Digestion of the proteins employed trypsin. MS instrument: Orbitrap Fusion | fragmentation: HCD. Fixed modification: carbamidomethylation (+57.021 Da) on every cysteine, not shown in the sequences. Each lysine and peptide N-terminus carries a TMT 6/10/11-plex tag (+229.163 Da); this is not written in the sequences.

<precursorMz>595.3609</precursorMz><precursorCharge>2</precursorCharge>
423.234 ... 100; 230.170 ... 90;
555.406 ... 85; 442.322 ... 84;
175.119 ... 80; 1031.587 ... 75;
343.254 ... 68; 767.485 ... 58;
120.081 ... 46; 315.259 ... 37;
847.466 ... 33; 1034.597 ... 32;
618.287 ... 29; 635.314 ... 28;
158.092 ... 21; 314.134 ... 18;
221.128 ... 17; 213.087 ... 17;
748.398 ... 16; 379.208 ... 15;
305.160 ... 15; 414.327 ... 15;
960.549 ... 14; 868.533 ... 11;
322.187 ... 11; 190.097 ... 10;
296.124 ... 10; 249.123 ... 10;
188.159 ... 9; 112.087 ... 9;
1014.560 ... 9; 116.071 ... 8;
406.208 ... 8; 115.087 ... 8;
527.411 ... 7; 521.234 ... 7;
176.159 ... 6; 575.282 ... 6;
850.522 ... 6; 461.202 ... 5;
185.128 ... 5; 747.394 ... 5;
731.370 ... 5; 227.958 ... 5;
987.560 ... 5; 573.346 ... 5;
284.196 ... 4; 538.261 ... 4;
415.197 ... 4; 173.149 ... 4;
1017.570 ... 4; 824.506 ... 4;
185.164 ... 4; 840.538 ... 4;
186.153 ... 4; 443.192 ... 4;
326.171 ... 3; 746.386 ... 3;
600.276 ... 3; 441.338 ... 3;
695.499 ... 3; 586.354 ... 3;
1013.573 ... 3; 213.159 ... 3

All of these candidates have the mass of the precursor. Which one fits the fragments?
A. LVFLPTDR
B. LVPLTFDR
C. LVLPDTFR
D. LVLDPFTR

Chosen: C (LVLPDTFR).

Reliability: firm, 99%
Explained peaks: y1 175.119, y2 322.187, y3 423.234, y4 538.261, y5 635.314, y6 748.398, y7 847.466, b1 343.254, b2 442.322, b3 555.406, b5 767.485, b6 868.533, y1-NH3 158.092, y2-NH3 305.160, y3-NH3 406.208, y4-NH3 521.234, y5-NH3 618.287, y6-NH3 731.370, b6-H2O 850.522, a1 315.259, a2 414.327, a3 527.411, a6 840.538, precursor-H2O²⁺ 586.354, internal VL-CO 185.164, internal PD 213.087, internal VL 213.159, internal TF-CO 221.128, internal TF 249.123, internal PDT-H2O 296.124, internal PDT 314.134, internal LPD 326.171, internal PDTF 461.202, imm R-NH3 112.087, imm F 120.081, tag ion 230.170